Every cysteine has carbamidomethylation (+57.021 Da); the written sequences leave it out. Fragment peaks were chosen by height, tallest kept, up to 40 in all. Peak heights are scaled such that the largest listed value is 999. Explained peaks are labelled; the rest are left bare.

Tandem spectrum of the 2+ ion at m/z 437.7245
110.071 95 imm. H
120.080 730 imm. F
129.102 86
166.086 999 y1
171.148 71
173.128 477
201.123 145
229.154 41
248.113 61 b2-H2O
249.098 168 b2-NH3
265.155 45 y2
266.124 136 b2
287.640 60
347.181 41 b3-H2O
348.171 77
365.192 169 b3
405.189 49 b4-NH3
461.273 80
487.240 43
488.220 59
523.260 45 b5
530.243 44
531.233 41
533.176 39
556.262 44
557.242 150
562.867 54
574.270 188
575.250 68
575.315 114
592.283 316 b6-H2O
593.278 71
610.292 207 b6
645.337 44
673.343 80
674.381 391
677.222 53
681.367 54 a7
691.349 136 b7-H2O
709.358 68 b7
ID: QHVGTSVF
Reliability: 99%
Mass error: -0.0 ppm
Protein match: Stromal cell-derived factor 2-like protein 1 (SDF2L1, Q9HCN8)
Protein positions: 163-170
Protein's organism: Homo sapiens
Measured neutral mass: 873.434 Da
Residues the ladder does not order: Q1-H2, G4-T5

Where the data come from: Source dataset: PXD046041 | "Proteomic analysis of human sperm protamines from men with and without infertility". Derived from Homo sapiens. Sample details: material: sperm; extract: acid-extracted protamines, gel bands of protamine 1 and 2. Proteins were cut into peptides with chymotrypsin. These spectra were measured on Orbitrap Fusion Lumos.